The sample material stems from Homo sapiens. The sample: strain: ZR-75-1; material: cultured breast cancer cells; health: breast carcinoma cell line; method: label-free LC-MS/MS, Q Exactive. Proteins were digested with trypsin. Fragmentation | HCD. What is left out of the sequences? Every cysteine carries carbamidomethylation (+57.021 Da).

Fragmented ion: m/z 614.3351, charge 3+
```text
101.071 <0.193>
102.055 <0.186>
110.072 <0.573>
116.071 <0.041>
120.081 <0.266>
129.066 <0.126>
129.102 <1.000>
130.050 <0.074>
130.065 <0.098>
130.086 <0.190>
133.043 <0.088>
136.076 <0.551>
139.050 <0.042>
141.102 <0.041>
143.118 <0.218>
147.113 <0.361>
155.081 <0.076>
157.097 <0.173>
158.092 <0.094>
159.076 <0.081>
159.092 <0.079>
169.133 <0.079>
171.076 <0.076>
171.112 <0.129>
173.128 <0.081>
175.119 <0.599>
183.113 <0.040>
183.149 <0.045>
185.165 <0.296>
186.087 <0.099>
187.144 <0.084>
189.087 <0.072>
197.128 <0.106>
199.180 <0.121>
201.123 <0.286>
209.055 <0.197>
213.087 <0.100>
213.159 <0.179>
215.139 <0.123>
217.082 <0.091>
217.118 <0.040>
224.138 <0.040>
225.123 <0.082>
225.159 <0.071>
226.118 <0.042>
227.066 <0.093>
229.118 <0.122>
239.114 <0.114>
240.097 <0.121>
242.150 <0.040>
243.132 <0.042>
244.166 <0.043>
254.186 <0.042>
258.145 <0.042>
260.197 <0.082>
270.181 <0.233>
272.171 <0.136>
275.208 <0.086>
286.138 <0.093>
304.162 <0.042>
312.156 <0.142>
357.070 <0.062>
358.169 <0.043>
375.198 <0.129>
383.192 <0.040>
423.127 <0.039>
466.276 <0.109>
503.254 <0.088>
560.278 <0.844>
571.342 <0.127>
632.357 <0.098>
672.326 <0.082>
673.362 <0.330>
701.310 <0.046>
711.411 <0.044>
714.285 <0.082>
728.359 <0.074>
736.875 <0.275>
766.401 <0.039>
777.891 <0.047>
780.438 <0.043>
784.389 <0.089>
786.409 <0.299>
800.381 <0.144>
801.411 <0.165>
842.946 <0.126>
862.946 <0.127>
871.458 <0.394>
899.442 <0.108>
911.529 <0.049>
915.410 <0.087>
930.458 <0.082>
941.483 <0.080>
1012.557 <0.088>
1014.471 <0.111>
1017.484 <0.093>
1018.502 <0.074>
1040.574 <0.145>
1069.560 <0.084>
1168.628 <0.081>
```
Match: VGLVGRELSEQLGQAER (0.99)
Mods: none | Theoretical neutral mass: 1839.9803 Da | Precursor mass error: +1.7 ppm | Protein's organism: Homo sapiens
Assignments:
101.071	Q immonium
102.055	E immonium
129.102	a2
143.118	int(GL-CO)
157.097	b2
158.092	y1-NH3
171.112	int(GL)
173.128	int(LS-CO)
175.119	y1
183.113	int(LS-H2O)
185.165	int(LV-CO)
186.087	int(GQ)
189.087	int(SE-CO)
201.123	int(LS)
213.159	int(LV)
215.139	int(EL-CO)
217.082	int(SE)
225.123	int(EL-H2O)
242.150	int(QL)
243.132	int(EL)
270.181	b3
304.162	y2
358.169	y3-NH3
375.198	y3
503.254	y4
560.278	y5
632.357	b12-H2O++
673.362	y6
711.411	b7
728.359	y13-NH3++
736.875	y13++
777.891	y14-NH3++
784.389	y7-NH3
786.409	y14++
801.411	y7
842.946	y15++
862.946	y16-NH3++
871.458	y16++
911.529	b9
930.458	y8
1017.484	y9
1040.574	b10
1168.628	b11